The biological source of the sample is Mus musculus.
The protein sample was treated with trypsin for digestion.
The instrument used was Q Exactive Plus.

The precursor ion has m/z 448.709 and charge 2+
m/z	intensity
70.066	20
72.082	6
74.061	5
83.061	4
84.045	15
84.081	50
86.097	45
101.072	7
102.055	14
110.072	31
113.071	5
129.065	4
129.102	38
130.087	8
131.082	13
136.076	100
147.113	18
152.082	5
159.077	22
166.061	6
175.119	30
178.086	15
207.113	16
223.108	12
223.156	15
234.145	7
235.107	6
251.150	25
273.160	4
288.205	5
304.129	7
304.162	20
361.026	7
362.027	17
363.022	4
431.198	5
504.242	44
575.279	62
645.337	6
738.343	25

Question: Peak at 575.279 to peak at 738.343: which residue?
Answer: The two peaks differ by 163.064; this matches tyrosine (Y), residue mass 163.063.

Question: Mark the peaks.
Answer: 175.119 y1; 304.162 y2; 504.242 y4; 575.279 y5; 738.343 y6; 159.077 b2; 304.129 b3-18; 131.082 a2; 207.113 internal YA-28; 235.107 internal YA; 84.045 E-18 immonium; 102.055 E immonium; 136.076 Y immonium

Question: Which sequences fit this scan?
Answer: ASYAAEER (99%)

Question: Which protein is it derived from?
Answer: Vacuolar protein sorting-associated protein 16 homolog (Vps16, Q920Q4), residues 636 to 643.

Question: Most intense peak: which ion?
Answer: The signal at m/z 136.076 is annotated Y immonium: the immonium ion of tyrosine.